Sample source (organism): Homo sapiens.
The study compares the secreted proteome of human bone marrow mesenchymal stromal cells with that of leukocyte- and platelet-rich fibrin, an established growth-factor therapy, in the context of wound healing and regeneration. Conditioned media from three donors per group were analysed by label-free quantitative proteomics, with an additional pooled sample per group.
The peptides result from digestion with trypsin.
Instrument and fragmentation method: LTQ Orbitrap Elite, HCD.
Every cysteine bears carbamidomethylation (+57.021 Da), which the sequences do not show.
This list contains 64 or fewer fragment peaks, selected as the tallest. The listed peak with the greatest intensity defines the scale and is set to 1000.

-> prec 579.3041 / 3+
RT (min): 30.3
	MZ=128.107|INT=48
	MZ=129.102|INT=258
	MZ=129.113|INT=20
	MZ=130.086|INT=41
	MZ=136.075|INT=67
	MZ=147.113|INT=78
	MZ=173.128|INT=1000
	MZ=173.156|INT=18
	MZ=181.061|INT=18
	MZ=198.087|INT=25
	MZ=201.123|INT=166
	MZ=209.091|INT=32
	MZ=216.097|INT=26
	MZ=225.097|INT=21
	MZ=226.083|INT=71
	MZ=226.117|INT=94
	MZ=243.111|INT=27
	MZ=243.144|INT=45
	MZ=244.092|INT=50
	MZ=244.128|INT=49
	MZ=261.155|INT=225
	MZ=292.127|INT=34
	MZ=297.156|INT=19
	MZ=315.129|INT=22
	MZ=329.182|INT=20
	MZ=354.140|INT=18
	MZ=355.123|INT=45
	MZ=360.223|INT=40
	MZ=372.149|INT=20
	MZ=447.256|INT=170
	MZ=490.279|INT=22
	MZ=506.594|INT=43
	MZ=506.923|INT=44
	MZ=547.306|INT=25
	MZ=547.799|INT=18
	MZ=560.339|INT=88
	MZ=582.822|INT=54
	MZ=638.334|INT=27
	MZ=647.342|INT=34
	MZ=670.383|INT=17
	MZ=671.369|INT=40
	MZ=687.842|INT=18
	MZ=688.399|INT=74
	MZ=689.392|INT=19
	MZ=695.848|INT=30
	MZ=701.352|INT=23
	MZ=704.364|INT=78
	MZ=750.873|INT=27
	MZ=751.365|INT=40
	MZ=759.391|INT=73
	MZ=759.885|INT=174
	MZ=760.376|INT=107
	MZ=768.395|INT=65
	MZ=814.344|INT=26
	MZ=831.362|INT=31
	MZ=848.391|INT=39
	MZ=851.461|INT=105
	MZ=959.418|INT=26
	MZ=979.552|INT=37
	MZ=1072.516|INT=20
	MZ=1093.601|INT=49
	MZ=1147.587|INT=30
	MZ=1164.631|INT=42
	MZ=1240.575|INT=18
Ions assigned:
y1 +K 147.113
y2 +N 261.155
y3 +V 360.223
y4 +S 447.256
y5 +I 560.339
y6 +Q 688.399
y7 +Y 851.461
y8 +K 979.552
y8++ 490.279
y9 +N 1093.601
y9++ 547.306
y10 +A 1164.631
y10++ 582.822
y11++ +E 647.342
y12++ +N 704.364
y13++ +Q 768.395
b2 +TV 201.123
b3 +Q 329.182
y1-H2O 129.102
y1-NH3 130.086
y2-H2O 243.144
y2-NH3 244.128
y6-H2O 670.383
y6-NH3 671.369
y11-H2O++ 638.334
y12-NH3++ 695.848
y13-H2O++ 759.391
y13-NH3++ 759.885
a2 173.128
int(NE-CO) 216.097
int(NE-H2O) 226.083
int(NE) 244.092
int(YQ) 292.127
int(NEA) 315.129
int(QNE-H2O) 354.140
int(QNE) 372.149
immonium Y 136.075
Ranked matches: {"TVQNEANKYQISVNK": 0.99}
Mods: none; Formula: C74H122N22O26; Monoisotopic mass: 1734.8901 Da; Precursor error: +0.2 ppm; Explained intensity: 79%; Bonds covered: 13 of 14; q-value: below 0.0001; Protein: Fibrinogen beta chain (FGB, P02675); Taxon: Homo sapiens; Termini: one end was not made by the enzyme